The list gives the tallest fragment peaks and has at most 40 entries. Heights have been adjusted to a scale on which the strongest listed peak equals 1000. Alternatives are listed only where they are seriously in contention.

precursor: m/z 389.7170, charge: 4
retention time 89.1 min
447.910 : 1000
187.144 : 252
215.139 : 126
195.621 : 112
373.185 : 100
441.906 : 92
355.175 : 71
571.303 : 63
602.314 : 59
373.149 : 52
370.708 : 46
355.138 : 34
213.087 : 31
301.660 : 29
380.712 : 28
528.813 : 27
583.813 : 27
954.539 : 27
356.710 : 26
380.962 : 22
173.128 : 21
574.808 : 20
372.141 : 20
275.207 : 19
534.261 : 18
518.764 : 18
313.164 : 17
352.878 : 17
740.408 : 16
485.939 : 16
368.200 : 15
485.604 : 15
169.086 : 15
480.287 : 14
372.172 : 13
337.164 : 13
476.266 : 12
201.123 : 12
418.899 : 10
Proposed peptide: TISIW[+3.9949]HVLPDDKK
Conf.: 90%
Modifications: oxidation to kynurenine on W5; Chemical formula: C71H114N18O21; Error: -1.1 ppm; Explained intensity: 73%; Bonds covered: 8 of 12; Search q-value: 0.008; Source protein: Mitogen-activated protein kinase kinase kinase 5 (Map3k5, O35099); Location: 592-604; Protein's organism: Mus musculus; Neutral mass: 1554.839 Da; Stretches of unproven order: H6-L8, P9-D10
Labelled peaks: 447.910 y11^3; 187.144 a2; 215.139 b2; 195.621 y3^2; 571.303 y9^2; 602.314 y5; 213.087 internal PD; 301.660 y5^2; 583.813 b10^2; 954.539 b8; 173.128 internal IS-CO; 574.808 b10-H2O^2; 275.207 y2; 485.939 y12^3 13C; 485.604 y12^3; 476.266 y8^2; 201.123 internal IS; 418.899 y10^3

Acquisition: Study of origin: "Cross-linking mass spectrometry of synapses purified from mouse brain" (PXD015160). The sample material stems from Mus musculus. Sample conditions: material: hippocampal synaptosomes; treatment: DSSO cross-linking. The digesting enzyme was trypsin. The fragmentation method was CID, and the measurements were made on LTQ Orbitrap.